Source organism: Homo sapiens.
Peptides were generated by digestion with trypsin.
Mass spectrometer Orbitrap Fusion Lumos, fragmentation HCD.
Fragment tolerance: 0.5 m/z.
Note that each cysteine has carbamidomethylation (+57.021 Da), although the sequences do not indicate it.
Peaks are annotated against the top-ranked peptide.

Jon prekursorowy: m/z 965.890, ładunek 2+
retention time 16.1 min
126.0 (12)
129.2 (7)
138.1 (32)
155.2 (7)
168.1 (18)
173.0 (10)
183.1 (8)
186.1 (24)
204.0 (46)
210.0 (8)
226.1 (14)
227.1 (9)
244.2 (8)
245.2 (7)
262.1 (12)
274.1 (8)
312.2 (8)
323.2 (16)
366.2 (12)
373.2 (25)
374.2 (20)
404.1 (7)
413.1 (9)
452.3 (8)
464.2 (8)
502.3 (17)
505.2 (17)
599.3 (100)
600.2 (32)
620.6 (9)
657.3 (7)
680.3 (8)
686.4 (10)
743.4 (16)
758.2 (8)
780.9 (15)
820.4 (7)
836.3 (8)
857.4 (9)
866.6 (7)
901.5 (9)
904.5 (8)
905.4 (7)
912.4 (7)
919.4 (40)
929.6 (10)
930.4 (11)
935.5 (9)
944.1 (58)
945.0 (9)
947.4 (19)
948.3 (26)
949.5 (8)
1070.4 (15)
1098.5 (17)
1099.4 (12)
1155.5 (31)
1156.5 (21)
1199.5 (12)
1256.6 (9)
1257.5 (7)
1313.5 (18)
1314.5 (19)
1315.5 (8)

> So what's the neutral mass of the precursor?
It is 1929.765 Da, since (m/z − 1.00728) × 2 gives that value.

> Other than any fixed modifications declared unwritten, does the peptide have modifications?
No reportable modification.

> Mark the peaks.
  502.3 y_4
  599.3 y_5 +P
  686.4 y_6 +S
  743.4 y_7 +G
  1098.5 y_10 +PEE
  1155.5 y_11 +G
  1256.6 y_12 +T
  901.5 y_17 2+
  930.4 b_9
  183.1 b_2-H2O
  312.2 b_3-H2O
  657.3 b_6-H2O
  758.2 b_7-H2O
  912.4 b_9-H2O
  1314.5 b_13-H2O
  173.0 a_2
  600.2 y_5 isotope
  1099.4 y_10 isotope
  1156.5 y_11 isotope
  1257.5 y_12 isotope
  1315.5 b_13-H2O isotope

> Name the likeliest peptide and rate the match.
EAEDDDTGPEEGSPPKEE, 0.99

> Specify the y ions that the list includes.
y4, y5, y6, y7, y10, y11, y12 and y17.

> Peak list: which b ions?
b9.

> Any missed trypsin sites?
1: after K16.

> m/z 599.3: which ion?
m/z 599.3 represents y_5, namely the last 5 residues (PPKEE), charge 1+.